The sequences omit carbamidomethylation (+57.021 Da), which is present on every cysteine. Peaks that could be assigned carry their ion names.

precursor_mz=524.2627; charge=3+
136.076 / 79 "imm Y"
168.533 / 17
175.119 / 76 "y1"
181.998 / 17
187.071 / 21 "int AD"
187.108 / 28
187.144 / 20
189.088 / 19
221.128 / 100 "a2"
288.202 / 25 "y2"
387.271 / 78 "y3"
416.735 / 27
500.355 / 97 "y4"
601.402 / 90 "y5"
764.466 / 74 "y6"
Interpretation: TFADDAGEYTIVIR
Estimated confidence: 0.90
Mods: none | Formula: C70H107N17O24 | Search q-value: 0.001 | Protein match: Titin (Ttn, A2ASS6) | Position in protein: 1148-1161 | Protein's organism: Mus musculus | Peptide ends: one end was not made by the enzyme | Residues the ladder does not order: T1-E8

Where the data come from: This sample is of Mus musculus origin. Sample details: material: soleus muscle fiber sarcoplasm, laser-microdissected; extract: tryptic digest. The sample was digested using trypsin. Spectrometer: Q Exactive.